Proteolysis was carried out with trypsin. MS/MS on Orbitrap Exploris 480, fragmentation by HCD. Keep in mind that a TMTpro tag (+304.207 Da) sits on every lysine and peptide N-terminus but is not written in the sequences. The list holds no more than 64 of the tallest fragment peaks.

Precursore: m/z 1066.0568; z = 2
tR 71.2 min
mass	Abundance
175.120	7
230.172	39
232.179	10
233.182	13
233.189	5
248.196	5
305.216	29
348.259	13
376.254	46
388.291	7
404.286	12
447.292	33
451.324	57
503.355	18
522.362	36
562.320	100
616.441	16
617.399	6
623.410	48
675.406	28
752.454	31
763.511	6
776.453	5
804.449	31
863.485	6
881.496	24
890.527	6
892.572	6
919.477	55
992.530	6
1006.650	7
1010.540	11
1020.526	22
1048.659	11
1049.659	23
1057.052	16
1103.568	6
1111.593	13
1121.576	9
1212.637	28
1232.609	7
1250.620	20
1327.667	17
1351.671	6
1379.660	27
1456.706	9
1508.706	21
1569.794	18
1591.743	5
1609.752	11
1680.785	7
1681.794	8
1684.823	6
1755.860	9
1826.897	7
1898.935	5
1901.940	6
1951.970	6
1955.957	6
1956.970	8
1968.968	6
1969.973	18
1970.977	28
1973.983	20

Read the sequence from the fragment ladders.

Neutral mass 2130.099 Da (precursor m/z 1066.0568, 2+).

Starting from water plus a proton (19.018), the y series reads from the C-terminus:
y1 451.324: +432.306 = K(+304.21)
y2 522.362: +71.038 = A
y3 623.410: +101.048 = T
y4 752.454: +129.044 = E
y5 881.496: +129.042 = E
y6 1010.540: +129.044 = E
y7 1111.593: +101.053 = T
y8 1212.637: +101.044 = T
y9 1327.667: +115.030 = D
y10 1456.706: +129.039 = E
y11 1569.794: +113.088 = L/I
y12 1684.823: +115.029 = D
y13 1755.860: +71.037 = A
What is left from the last y ion to MH+: 375.25 = A with the terminal +304.21

The b-ion series, read from the N-terminus, with a start of 1.007 (one proton):
b1 376.254: +375.247 = A with the terminal +304.21
b2 447.292: +71.038 = A
b3 562.320: +115.028 = D
b4 675.406: +113.086 = L/I
b5 804.449: +129.043 = E
b6 919.477: +115.028 = D
b7 1020.526: +101.049 = T
b8 1121.576: +101.050 = T
b9 1250.620: +129.044 = E
b10 1379.660: +129.040 = E
b11 1508.706: +129.046 = E
b12 1609.752: +101.046 = T
b13 1680.785: +71.033 = A
Difference between MH+ less water and the last b ion: 432.31 = K(+304.21)

The spectrum is assigned to AADLEDTTEEETAK, calculated mass 2130.083 Da. The mass differences alone cannot distinguish L from I.

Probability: 0.99
Peak annotations:
- 305.216: intact tag
- 348.259: a1
- 376.254: b1
- 447.292: b2
- 451.324: y1
- 522.362: y2
- 562.320: b3
- 623.410: y3
- 675.406: b4
- 752.454: y4
- 776.453: a5
- 804.449: b5
- 863.485: y5-H2O
- 881.496: y5
- 919.477: b6
- 992.530: y6-H2O
- 1010.540: y6
- 1020.526: b7
- 1057.052: prec-H2O(2+)
- 1103.568: b8-H2O
- 1111.593: y7
- 1121.576: b8
- 1212.637: y8
- 1232.609: b9-H2O
- 1250.620: b9
- 1327.667: y9
- 1351.671: a10
- 1379.660: b10
- 1456.706: y10
- 1508.706: b11
- 1569.794: y11
- 1591.743: b12-H2O
- 1609.752: b12
- 1680.785: b13
- 1681.794: b13 M+1
- 1684.823: y12
- 1755.860: y13